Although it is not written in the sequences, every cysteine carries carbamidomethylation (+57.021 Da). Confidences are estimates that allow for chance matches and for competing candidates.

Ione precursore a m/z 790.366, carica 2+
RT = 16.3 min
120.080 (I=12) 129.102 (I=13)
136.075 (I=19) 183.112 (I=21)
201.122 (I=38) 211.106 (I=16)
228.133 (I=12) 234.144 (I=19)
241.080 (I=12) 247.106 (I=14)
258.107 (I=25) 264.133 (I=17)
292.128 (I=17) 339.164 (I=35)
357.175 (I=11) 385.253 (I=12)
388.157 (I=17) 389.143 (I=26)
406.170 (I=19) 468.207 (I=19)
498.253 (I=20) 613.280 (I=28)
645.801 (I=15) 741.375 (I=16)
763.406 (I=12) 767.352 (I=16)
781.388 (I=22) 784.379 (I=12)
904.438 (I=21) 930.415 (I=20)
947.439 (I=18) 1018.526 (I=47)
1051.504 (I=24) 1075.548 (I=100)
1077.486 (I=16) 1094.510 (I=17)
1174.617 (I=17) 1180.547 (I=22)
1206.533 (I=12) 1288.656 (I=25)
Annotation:
120.080,immonium F
129.102,y1-18
136.075,immonium Y
201.122,a2
211.106,b2-18
234.144,y2
339.164,b3-18
357.175,b3
468.207,b4-18
498.253,y4
613.280,y5
767.352,y6-17
784.379,y6
930.415,y7-17
947.439,y7
1077.486,y8-17
1094.510,y8
1206.533,y9-17
Putative peptide: EVQEFYK[Carbamyl]DTYSK
Assignment confidence: 0.90
Molecular formula: C71H102N16O25
Share of listed intensity explained: 40%
Cleavages seen: 7 of 11
Source protein: Tetraspanin (CD9, A0A8C0TCZ9)
Protein's organism: Canis lupus
Residues whose order the peaks leave open: E1-Q3, T9-Y10, S11-K12

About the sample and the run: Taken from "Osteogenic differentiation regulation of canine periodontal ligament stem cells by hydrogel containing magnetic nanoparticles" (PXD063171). Species: Canis lupus lupus. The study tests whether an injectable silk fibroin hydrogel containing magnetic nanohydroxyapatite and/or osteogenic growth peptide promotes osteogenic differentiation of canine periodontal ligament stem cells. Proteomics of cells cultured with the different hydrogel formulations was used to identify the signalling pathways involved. Conditions of this sample: material: periodontal ligament stem cells. The enzyme used for digestion was trypsin. The measurements were made on Q Exactive.